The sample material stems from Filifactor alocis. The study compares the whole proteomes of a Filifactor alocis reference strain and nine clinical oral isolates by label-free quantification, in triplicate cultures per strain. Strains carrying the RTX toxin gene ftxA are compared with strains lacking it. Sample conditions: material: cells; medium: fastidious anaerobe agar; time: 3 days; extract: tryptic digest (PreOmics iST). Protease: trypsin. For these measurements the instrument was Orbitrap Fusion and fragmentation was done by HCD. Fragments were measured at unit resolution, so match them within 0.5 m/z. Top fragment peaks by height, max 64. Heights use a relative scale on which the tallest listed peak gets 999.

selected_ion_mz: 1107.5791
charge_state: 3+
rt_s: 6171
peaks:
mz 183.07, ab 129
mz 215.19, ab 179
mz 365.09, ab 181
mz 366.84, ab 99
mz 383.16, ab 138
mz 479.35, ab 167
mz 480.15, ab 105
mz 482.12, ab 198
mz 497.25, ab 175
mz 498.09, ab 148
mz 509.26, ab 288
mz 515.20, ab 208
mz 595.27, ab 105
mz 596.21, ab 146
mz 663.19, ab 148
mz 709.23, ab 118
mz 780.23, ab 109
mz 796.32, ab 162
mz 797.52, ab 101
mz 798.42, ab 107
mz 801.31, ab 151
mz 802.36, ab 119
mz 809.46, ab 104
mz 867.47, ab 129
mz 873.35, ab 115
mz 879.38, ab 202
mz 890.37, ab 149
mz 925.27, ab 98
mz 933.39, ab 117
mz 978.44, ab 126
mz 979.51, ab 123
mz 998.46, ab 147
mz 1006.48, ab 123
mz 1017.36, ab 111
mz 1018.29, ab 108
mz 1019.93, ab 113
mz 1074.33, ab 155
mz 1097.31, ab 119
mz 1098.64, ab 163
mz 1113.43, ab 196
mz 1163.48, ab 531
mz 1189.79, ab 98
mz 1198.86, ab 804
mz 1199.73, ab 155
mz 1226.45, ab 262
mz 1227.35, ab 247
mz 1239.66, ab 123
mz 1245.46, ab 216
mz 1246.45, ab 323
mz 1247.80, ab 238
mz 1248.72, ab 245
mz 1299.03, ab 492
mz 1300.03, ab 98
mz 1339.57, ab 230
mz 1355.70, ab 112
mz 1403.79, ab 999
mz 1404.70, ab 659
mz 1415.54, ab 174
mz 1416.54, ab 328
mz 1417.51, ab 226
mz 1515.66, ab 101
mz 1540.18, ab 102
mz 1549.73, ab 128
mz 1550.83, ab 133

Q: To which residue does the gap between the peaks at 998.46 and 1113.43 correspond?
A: Spacing 114.97 -> aspartate (D), residue mass 115.03.

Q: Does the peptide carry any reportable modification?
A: No modification to report.

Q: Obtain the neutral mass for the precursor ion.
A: The m/z less the proton mass (1.00728), all multiplied by 3, is 3319.715 Da.

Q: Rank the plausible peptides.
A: EIGTNPITVAIPANHENPIILDMASSIAAYGK (firm, 98%)

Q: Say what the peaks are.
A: 509.26 y5, 709.23 y7, 796.32 y8, 867.47 y9, 998.46 y10, 1113.43 y11, 1226.45 y12, 1339.57 y13, 1549.73 y15, 1163.48 y22++, 1198.86 y23++, 1299.03 y25++, 1355.70 y26++, 1403.79 y27++, 1540.18 y30++, 515.20 b5, 925.27 b9, 383.16 b4-H2O, 497.25 b5-H2O, 978.44 b10-H2O, 797.52 y8 isotope, 1227.35 y12 isotope

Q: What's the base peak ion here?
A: m/z 1403.79 corresponds to y27++, i.e. the last 27 residues (PITVAIPANHENPIILDMASSIAAYGK), charge 2+.

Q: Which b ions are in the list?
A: b5 and b9.

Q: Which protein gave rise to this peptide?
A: Malate/L-sulfolactate dehydrogenase (mdh, D6GQH2), residues 153 to 184.